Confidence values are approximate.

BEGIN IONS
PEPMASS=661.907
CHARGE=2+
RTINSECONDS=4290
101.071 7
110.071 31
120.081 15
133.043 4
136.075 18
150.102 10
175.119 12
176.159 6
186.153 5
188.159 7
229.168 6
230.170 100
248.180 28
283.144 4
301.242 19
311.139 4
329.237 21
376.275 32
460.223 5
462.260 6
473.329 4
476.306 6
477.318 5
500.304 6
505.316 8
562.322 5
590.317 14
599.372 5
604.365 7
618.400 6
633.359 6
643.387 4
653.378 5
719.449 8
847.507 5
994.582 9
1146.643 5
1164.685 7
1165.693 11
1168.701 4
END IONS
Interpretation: [TMT6plex]-VFQTLEK[TMT6plex], probability 99%
Modifications: a TMT 6/10/11-plex tag on the N-terminus and a TMT 6/10/11-plex tag on K7
Molecular formula: C56[13C]8H105N11[15N]2O16
Calculated monoisotopic mass: 1321.8011 Da
Share of listed intensity explained: 51%
Bonds covered: 6 of 6
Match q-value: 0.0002
Residues whose order the peaks leave open: none
Marked peaks:
intact tag	230.170
y1	376.275
b1	329.237
a1	301.242
imm F	120.081
y6	994.582
y2	505.316
y4	719.449
b3	604.365
imm Q	101.071
b2	476.306
y3	618.400
y5	847.507

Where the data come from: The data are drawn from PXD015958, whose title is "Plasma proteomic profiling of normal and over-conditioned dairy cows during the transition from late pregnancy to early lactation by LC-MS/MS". The sample analysed here came from Bos taurus. The study asks how the plasma proteome of dairy cows changes during the transition from late pregnancy to early lactation, and whether it differs between over-conditioned (high body condition score) and normal cows. Plasma from 5 cows per group at days -49, +7 and +21 relative to calving was measured by TMT 10plex quantitative proteomics, with a pooled internal standard in each plex. Experimental condition: strain: Holstein; material: blood plasma. The digest was prepared with trypsin. MS used: Q Exactive Plus.